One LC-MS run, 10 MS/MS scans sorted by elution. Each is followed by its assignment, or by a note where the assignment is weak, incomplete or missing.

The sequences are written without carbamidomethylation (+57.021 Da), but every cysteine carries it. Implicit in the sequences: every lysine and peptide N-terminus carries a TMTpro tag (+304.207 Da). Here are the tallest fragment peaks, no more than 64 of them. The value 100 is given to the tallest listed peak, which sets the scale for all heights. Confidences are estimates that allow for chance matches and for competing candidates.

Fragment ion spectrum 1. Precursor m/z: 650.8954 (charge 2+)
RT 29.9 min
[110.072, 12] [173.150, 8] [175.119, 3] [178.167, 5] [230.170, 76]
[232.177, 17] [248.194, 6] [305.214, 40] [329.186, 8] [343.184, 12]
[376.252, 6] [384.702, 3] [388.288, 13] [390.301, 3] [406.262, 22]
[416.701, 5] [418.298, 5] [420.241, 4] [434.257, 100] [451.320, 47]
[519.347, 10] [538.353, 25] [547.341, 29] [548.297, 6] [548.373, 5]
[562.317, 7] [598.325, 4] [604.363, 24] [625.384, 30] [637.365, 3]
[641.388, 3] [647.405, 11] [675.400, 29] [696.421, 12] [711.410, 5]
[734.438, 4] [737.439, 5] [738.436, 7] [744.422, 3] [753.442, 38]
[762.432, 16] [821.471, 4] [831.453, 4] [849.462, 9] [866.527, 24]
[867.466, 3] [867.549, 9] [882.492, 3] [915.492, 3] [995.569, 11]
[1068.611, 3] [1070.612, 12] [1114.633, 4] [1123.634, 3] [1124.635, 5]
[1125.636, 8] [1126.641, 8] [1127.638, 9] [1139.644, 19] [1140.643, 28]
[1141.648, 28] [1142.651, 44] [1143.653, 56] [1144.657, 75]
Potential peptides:
* EIGASSK as its M+1 isotope, 0.99
Assignments: b1 (434.257), y1 (451.320), whole tag (305.214), y5 (753.442), y3 (625.384), b2 (547.341), b4 (675.400), y2 (538.353), b3 (604.363), y6 (866.527), a1 (406.262), b5 (762.432), y4 (696.421), a4 (647.405), a2 (519.347), b6 (849.462), b6-18 (831.453), a5 (734.438), a6 (821.471), p-18(2+) (641.388), b5-18 (744.422)

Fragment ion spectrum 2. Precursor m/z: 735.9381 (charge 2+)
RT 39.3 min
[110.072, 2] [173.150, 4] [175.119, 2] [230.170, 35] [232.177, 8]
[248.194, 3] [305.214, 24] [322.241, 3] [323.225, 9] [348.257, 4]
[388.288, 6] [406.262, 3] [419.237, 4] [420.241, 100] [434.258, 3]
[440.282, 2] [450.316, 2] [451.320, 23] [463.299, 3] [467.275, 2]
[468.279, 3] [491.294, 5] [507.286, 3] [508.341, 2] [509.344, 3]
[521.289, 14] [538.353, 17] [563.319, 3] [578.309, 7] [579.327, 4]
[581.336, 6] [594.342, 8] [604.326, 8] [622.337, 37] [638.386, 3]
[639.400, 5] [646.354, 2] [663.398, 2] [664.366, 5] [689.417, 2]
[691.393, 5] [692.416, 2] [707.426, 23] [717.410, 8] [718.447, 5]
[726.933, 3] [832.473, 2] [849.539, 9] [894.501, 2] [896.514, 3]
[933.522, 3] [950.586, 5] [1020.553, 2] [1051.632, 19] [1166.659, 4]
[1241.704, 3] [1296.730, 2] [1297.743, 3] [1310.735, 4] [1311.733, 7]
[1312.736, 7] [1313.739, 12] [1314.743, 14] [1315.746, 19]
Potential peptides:
* N(deam)TTLPTSK, 0.99
Assignments: b1 (420.241), b3 (622.337), whole tag (305.214), y1 (451.320), y7 (1051.632), y2 (538.353), b2 (521.289), y5 (849.539), b3-18 (604.326), a3 (594.342), b4-18 (717.410), y4-18 (718.447), y3 (639.400), y6 (950.586), p-18(2+) (726.933), b6 (933.522), b7 (1020.553), b5 (832.473)

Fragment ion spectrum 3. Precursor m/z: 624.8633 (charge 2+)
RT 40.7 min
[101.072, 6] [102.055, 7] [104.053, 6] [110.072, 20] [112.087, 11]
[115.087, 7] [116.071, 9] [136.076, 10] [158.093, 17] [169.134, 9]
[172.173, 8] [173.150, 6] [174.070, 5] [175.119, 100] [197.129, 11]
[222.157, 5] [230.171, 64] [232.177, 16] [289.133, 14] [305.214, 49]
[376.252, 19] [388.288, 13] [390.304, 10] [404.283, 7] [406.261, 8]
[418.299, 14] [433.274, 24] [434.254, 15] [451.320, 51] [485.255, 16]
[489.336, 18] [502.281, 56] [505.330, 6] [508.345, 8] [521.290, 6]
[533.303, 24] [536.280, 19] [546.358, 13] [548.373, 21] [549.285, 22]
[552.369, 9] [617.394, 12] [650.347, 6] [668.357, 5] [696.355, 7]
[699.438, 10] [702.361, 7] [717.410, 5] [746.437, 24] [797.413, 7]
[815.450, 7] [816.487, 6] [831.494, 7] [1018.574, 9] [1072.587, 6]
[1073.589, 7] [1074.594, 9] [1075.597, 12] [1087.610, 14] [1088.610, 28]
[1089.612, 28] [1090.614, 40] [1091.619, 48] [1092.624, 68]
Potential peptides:
* QIAEPVMR as its M+1 isotope, 0.98
Assignments: y1 (175.119), y4 (502.281), whole tag (305.214), b4 (746.437), b1 (433.274), y1-17 (158.093), y4-17 (485.255), y2-17 (289.133), b2 (546.358), b3 (617.394), imm R-17 (112.087), imm E (102.055), y6 (702.361), y7 (815.450), imm M (104.053), imm Q (101.072)

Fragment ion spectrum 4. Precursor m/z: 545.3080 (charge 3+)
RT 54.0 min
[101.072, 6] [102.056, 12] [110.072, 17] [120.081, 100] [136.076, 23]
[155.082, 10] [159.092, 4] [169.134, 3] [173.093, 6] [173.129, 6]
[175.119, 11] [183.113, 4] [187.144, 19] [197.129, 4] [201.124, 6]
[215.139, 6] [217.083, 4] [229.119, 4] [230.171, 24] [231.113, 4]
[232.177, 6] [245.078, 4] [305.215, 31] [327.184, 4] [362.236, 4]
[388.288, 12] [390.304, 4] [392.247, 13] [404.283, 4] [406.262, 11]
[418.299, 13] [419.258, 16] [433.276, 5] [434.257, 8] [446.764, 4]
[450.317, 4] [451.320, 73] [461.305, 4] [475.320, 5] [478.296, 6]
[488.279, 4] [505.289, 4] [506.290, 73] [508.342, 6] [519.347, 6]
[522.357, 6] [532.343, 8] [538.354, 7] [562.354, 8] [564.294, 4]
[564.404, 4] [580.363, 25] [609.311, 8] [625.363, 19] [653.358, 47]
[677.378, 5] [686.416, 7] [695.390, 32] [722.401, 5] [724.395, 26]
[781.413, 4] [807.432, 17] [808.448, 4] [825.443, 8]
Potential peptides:
* SNFATLDEK as its M+1 isotope, 0.99
Assignments: imm F (120.081), y1 (451.320), b2 (506.290), b3 (653.358), y3 (695.390), whole tag (305.215), b4 (724.395), y2 (580.363), internal-TL-28 (187.144), a3 (625.363), b5-18 (807.432), b1 (392.247), imm E (102.056), internal-AT-18 (155.082), b5 (825.443), y2-18 (562.354), internal-LD-28 (201.124), internal-AT (173.093), a2 (478.296), internal-TL (215.139), y3-18 (677.378), internal-LD (229.119), b2-18 (488.279), internal-TL-18 (197.129), internal-DE-28 (217.083), internal-DE (245.078)

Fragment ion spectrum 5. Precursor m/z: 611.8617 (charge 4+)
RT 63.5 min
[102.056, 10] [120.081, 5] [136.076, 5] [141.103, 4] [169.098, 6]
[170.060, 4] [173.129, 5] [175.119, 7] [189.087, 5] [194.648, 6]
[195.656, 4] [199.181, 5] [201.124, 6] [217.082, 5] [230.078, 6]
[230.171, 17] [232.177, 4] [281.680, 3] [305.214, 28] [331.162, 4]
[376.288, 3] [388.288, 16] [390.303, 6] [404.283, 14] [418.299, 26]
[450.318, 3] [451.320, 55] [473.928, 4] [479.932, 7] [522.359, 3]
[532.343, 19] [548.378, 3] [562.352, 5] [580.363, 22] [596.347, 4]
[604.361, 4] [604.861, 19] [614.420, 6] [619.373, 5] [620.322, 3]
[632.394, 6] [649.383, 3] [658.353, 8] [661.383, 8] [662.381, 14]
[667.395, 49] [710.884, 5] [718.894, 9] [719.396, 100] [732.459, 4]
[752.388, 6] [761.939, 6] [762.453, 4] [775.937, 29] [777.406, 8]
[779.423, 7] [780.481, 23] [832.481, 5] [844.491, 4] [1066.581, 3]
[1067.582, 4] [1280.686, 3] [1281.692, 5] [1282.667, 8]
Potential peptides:
* LNEDKNDLILSEK as its M+1 isotope, 0.99
Assignments: b7(2+) (719.396), y1 (451.320), y3 (667.395), b8(2+) (775.937), whole tag (305.214), b1 (418.299), y4 (780.481), y2 (580.363), b5(2+) (604.861), b2 (532.343), internal-DKN (662.381), imm E (102.056), internal-DKND (777.406), b3 (661.383), internal-LS (201.124), a1 (390.303), internal-ND (230.078), b7-17(2+) (710.884), internal-SE-28 (189.087), b9(2+) (832.481), y2-18 (562.352), internal-SE (217.082), internal-LS-28 (173.129), b5-17(2+) (596.347), y2-18(2+) (281.680), y3-18 (649.383)

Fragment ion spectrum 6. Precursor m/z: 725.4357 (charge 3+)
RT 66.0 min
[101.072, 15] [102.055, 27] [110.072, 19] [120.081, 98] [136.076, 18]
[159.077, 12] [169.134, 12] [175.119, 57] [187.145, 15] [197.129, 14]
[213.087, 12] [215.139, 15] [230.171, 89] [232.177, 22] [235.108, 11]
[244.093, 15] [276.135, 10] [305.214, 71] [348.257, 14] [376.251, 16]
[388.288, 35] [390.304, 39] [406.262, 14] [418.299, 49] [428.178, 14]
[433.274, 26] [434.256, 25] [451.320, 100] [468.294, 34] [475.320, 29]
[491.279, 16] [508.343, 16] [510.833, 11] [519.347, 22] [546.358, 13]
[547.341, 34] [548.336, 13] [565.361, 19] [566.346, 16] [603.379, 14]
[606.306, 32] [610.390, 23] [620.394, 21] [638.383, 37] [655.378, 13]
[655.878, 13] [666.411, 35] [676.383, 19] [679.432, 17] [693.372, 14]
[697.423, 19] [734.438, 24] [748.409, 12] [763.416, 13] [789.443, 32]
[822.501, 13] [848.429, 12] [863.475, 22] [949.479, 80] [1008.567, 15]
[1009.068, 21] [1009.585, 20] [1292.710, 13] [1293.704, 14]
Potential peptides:
* ADDLETLKLDK as its M+1 isotope, 0.99
Assignments: y1 (451.320), b6 (949.479), whole tag (305.214), b3 (606.306), imm E (102.055), y3 (679.432), y2 (566.346), b1 (376.251), b2 (491.279), a1 (348.257), y2-18 (548.336), b5 (848.429)

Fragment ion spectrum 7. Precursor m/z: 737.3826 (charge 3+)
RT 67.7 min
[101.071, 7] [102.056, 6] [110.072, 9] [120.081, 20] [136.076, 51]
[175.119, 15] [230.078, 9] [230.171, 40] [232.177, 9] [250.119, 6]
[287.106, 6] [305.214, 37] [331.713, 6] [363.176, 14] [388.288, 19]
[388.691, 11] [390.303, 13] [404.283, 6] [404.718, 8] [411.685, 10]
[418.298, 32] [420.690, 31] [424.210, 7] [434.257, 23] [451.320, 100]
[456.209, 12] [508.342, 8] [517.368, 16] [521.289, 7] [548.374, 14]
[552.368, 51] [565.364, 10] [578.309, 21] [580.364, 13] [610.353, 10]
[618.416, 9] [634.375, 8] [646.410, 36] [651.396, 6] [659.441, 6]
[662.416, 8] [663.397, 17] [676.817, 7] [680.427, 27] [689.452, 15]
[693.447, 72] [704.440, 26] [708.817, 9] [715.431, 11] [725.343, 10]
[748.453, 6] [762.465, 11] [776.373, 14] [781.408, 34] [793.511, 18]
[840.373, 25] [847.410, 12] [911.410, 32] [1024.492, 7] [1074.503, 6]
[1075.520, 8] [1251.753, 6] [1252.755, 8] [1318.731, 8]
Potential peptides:
* ESGM(ox)DALDNYLQTK as its M+1 isotope, 0.99
Assignments: y1 (451.320), imm Y (136.076), y2 (552.368), whole tag (305.214), b6 (911.410), y3 (680.427), b5 (840.373), b1 (434.257), b3 (578.309), y4 (793.511), y3-17 (663.397), b5-64 (776.373), b6-64 (847.410), b4 (725.343), y3-18 (662.416), b8-64 (1075.520), b2 (521.289), b7 (1024.492), imm Q (101.071), imm E (102.056), y3-18(2+) (331.713)

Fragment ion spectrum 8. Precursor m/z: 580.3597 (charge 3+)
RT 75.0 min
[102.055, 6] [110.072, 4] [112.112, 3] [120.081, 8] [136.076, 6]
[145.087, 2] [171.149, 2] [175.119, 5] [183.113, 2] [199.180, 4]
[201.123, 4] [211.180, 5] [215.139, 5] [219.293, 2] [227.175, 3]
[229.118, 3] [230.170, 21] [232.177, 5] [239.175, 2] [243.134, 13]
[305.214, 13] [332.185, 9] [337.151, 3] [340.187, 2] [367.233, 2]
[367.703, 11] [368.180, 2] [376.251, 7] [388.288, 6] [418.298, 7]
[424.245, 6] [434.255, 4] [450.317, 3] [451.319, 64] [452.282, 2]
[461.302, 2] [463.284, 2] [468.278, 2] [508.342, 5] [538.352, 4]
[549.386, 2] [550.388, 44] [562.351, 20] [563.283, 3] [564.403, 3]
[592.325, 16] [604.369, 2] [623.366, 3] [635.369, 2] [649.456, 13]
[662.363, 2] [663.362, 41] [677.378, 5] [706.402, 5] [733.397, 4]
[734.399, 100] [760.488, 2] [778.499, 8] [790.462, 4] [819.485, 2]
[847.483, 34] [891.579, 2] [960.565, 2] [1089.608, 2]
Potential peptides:
* ASEAAILEVVK as its M+1 isotope, 0.99
Assignments: b5 (734.399), y1 (451.319), y2 (550.388), b4 (663.362), b6 (847.483), b3 (592.325), internal-LE (243.134), y3 (649.456), whole tag (305.214), y4 (778.499), b1 (376.251), imm E (102.055), internal-LE-28 (215.139), a5 (706.402), internal-EV-28 (201.123), y7(2+) (538.352), internal-IL-28 (199.180), internal-IL (227.175), internal-EV (229.118), b7 (960.565), a6 (819.485), y4-18 (760.488), b2 (463.284), b8 (1089.608), y5 (891.579), a4 (635.369)

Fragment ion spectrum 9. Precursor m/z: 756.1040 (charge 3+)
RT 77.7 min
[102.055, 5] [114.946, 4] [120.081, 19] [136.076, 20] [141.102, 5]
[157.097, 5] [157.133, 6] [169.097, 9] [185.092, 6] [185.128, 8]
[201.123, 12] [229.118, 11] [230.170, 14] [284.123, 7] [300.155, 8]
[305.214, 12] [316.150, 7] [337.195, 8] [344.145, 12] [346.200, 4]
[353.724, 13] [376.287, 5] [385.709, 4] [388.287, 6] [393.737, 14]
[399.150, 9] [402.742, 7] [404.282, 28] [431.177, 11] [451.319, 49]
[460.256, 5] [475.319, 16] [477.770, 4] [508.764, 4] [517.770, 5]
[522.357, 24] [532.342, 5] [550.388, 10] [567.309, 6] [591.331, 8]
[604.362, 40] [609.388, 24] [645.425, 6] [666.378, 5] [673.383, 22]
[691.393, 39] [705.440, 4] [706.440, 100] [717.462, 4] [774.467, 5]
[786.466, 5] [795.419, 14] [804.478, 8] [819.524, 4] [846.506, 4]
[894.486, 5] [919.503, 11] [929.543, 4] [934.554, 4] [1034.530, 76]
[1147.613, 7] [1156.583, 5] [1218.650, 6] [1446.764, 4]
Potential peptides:
* VAESLDDLALDIPSAK as its M+1 isotope, 0.99
Assignments: y4 (706.440), b7 (1034.530), y1 (451.319), b3 (604.362), b4 (691.393), b1 (404.282), y2 (522.357), y3 (609.388), b4-18 (673.383), b2 (475.319), y4(2+) (353.724), whole tag (305.214), internal-SL (201.123), internal-LDD (344.145), internal-LD (229.118), internal-SLDD (431.177), b6 (919.503), internal-DLA (300.155), internal-LA (185.128), b5 (804.478), internal-SLD (316.150), b8 (1147.613), internal-PS (185.092), internal-LA-28 (157.133), b9 (1218.650), internal-PS-28 (157.097), imm E (102.055), b5-18 (786.466), a1 (376.287), b11 (1446.764), y5 (819.524), y6 (934.554)

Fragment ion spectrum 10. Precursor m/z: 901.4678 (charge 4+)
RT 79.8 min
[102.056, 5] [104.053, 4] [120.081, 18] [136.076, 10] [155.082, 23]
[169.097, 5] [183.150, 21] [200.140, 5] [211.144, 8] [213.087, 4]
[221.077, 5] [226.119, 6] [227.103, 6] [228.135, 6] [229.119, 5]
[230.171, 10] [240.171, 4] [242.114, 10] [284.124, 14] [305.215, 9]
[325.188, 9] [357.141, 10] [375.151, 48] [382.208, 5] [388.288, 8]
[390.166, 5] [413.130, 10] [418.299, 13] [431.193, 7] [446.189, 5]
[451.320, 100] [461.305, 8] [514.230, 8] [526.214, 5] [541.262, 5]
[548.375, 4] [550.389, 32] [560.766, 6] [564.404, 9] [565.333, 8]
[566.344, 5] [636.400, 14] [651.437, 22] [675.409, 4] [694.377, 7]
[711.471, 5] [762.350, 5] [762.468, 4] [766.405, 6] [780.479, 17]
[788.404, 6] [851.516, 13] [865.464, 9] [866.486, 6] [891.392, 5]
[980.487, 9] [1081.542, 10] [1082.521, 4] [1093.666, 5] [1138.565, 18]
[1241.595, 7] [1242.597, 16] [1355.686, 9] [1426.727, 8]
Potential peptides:
* LM(ox)EGNDTGPINIGNPGEFTMVELAETVK as its M+2 isotope, 0.80
* LM(ox)EGNDTGPINIGN(deam)PGEFTMVELAETVK as its M+1 isotope, 0.05
A deamidated peptide is hard to tell from a heavier isotope of the unmodified one.
Assignments under the best match: y1 (451.320), y2 (550.389), y3 (651.437), imm F (120.081), y4 (780.479), internal-PGE (284.124), y5 (851.516), b1 (418.299), whole tag (305.215), internal-PIN (325.188), b2 (565.333), b3 (694.377), internal-PGEF (431.193), imm E (102.056), internal-GPIN (382.208), y4-18 (762.468), imm M (104.053)

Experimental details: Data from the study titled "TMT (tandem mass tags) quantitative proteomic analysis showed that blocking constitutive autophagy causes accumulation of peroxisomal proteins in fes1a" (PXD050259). The origin of the sample is Arabidopsis thaliana. Recorded for this sample: material: seedlings; medium: MS solid medium. The proteins underwent trypsin digestion. Instrument: Q Exactive HF, HCD.